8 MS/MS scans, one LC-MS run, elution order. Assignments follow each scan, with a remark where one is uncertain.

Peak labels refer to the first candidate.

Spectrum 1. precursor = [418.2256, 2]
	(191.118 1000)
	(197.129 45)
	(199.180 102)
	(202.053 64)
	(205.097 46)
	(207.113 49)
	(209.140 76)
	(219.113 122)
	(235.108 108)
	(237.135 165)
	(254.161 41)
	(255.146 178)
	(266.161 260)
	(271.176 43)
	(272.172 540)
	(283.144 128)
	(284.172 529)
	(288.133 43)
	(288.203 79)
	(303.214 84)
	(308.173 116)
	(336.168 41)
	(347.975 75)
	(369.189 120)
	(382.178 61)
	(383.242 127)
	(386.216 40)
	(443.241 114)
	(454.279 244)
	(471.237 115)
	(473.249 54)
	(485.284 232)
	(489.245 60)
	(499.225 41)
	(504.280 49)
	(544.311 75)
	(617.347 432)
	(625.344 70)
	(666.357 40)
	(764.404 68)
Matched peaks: 284.172: y2, 383.242: y3, 454.279: y4, 617.347: y5, 764.404: y6, 219.113: b2, 382.178: b3, 266.161: y2-H2O, 336.168: b6-H2O++, 191.118: a2, 207.113: internal-YA-CO, 209.140: internal-VH-CO, 235.108: internal-YA, 237.135: internal-VH, 308.173: internal-AVH, 471.237: internal-YAVH
Peptide candidates:
1. AFYAVHK [0.99]

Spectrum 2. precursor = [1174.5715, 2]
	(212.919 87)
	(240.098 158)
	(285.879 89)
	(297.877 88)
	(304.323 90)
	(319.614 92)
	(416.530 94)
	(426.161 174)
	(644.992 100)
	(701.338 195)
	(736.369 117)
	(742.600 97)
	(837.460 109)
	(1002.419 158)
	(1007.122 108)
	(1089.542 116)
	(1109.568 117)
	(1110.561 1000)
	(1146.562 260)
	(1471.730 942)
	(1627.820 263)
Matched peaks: 701.338: y5, 1089.542: y8, 1146.562: y9, 1471.730: y12, 736.369: y12++, 1627.820: y14, 1109.568: y19++, 240.098: b2-H2O, 426.161: b4-H2O
Peptide candidates:
1. EQADYIGVPVEGPYKPEHYR selected as M+1 [0.90]

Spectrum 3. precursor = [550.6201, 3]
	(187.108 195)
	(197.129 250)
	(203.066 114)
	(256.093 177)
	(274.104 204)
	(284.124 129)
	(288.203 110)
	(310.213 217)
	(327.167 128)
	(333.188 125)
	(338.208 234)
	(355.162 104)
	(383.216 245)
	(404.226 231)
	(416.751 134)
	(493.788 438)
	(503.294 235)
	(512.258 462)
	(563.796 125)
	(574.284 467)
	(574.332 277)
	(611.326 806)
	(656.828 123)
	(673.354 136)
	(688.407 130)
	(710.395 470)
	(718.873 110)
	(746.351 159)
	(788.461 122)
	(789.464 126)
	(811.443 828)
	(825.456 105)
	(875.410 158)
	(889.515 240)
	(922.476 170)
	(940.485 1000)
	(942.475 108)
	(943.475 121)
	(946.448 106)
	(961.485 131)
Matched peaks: 383.216: y3, 512.258: y4, 611.326: y5, 710.395: y6, 811.443: y7, 940.485: y8, 563.796: y10++, 656.828: y12++, 338.208: b3, 922.476: y8-H2O, 197.129: a2, 310.213: a3, 187.108: internal-SV, 203.066: internal-DS, 256.093: internal-ADS-H2O, 274.104: internal-ADS
Peptide candidates:
1. [Glu->pyro-Glu]-ELIADSVETVVEAHR [0.70]
2. anything else [0.30]

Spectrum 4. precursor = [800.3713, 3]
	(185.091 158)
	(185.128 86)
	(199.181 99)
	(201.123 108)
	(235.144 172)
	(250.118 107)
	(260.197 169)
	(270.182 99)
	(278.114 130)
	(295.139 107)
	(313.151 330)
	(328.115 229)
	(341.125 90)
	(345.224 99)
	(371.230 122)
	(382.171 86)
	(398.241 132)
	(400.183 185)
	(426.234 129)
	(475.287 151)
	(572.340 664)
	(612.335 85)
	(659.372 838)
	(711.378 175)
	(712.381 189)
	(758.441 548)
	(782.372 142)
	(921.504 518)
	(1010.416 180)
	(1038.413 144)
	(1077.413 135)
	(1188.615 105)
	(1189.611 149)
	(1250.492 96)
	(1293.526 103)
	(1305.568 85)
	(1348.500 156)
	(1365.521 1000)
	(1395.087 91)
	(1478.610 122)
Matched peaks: 260.197: y2, 475.287: y4, 572.340: y5, 659.372: y6, 758.441: y7, 921.504: y8, 1250.492: b11, 1365.521: b12, 1478.610: b13, 371.230: y3-NH3, 1348.500: b12-NH3, 185.091: internal-SP, 201.123: internal-LS, 250.118: internal-NY-CO, 278.114: internal-NY, 295.139: internal-PSQ-H2O, 313.151: internal-PSQ, 400.183: internal-SPSQ, 426.234: internal-PSQI
Peptide candidates:
1. SSNYNYLSSPDDIYVSPSQIK + a sodium ion in place of a proton (+21.982 Da) (site open) [0.40]
2. anything else [0.60]

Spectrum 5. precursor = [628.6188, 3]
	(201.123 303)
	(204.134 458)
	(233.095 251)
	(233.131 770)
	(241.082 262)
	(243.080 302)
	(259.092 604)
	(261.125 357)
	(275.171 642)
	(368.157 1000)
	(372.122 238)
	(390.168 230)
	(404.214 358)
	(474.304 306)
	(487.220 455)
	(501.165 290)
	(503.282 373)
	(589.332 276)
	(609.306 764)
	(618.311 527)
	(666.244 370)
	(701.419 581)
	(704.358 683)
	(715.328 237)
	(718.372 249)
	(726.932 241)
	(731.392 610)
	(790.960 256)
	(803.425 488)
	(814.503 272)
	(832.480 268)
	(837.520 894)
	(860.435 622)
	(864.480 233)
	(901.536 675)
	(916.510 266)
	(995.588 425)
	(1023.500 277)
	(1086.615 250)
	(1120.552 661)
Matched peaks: 204.134: y2, 275.171: y3, 404.214: y4, 503.282: y5, 618.311: y6, 731.392: y7, 860.435: y8, 1023.500: y9, 1120.552: y10, 609.306: y11++, 666.244: b5, 243.080: b2-H2O, 372.122: b3-H2O, 501.165: b4-H2O, 233.095: a2, 390.168: internal-PYE, 487.220: internal-PPYE, 715.328: internal-PPYELD
Peptide candidates:
1. EMEEFPPYELDVEAGK selected as M+1 [0.99]

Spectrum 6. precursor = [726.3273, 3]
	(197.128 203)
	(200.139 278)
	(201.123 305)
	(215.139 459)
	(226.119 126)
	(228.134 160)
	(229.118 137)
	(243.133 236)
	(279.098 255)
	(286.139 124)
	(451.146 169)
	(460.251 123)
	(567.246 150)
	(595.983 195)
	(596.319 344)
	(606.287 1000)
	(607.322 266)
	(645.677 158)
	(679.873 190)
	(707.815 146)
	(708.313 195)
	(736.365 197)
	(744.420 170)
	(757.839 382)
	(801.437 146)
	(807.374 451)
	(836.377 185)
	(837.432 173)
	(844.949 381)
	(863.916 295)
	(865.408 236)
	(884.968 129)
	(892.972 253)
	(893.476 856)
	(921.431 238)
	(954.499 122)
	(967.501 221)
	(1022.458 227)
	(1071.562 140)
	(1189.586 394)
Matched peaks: 460.251: y4, 607.322: y5, 736.365: y6, 865.408: y7, 1189.586: y11, 757.839: y14++, 807.374: y15++, 863.916: y16++, 921.431: y17++, 451.146: b4, 226.119: internal-PGA, 228.134: internal-GAV, 286.139: internal-GLD
Peptide candidates:
1. GDYDIVTSDPGAVEEFGLDR with a sodium ion in place of a proton (+21.982 Da); the site is not settled [0.40]
2. anything else [0.60]

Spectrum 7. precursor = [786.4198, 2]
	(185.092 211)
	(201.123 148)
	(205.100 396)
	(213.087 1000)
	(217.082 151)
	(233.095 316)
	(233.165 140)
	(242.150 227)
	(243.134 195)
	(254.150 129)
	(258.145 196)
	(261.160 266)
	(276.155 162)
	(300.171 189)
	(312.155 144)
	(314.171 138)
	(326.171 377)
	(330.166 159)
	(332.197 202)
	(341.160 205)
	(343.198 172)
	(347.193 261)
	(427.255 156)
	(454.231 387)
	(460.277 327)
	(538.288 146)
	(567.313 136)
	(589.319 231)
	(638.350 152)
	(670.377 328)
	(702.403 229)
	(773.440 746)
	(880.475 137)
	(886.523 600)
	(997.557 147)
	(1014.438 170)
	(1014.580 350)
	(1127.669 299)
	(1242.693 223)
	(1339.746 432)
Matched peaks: 276.155: y2, 347.193: y3, 460.277: y4, 589.319: y5, 702.403: y6, 773.440: y7, 886.523: y8, 1014.580: y9, 1127.669: y10, 1242.693: y11, 1339.746: y12, 670.377: y12++, 233.095: b2, 258.145: y2-H2O, 330.166: y3-NH3, 997.557: y9-NH3, 205.100: a2, 185.092: internal-PD-CO, 213.087: internal-PD, 242.150: internal-LQ, 243.134: internal-LE, 314.171: internal-ALE, 326.171: internal-PDL, 427.255: internal-LALE, 454.231: internal-PDLQ, 567.313: internal-PDLQL, 638.350: internal-PDLQLA
Peptide candidates:
1. MTPDLQLALELAEK [0.99]

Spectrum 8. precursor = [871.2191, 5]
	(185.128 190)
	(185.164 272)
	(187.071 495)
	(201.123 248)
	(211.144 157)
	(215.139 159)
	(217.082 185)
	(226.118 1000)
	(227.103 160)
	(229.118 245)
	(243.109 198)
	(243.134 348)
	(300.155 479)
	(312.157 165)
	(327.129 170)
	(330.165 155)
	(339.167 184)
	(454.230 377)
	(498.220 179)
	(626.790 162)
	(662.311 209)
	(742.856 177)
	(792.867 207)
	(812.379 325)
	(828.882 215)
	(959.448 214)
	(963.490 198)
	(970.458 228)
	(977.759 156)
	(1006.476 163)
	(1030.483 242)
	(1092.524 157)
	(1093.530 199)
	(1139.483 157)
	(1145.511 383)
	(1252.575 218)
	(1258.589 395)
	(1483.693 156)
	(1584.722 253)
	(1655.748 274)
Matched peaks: 812.379: y7, 959.448: y8, 1030.483: y9, 1145.511: y10, 1258.589: y11, 1483.693: y13, 187.071: b2, 300.155: b3, 498.220: b5-H2O, 243.109: internal-AGN, 312.157: internal-LES-H2O, 330.165: internal-LES, 454.230: internal-PQID
Peptide candidates:
1. DALESELAGNIPDEFTHFHQIAFNAVPQIDAFTENGYTK selected as M+2 [0.55]
2. anything else [0.45]

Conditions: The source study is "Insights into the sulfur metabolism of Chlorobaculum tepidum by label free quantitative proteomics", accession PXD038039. Source species: Chlorobaculum tepidum TLS. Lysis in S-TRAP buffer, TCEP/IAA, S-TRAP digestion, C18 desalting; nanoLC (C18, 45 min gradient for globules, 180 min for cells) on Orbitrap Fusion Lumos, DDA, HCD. Recorded for this sample: material: whole cell lysate; time: 20 hours post incubation. Cleavage enzyme: trypsin. Fragmentation technique: HCD.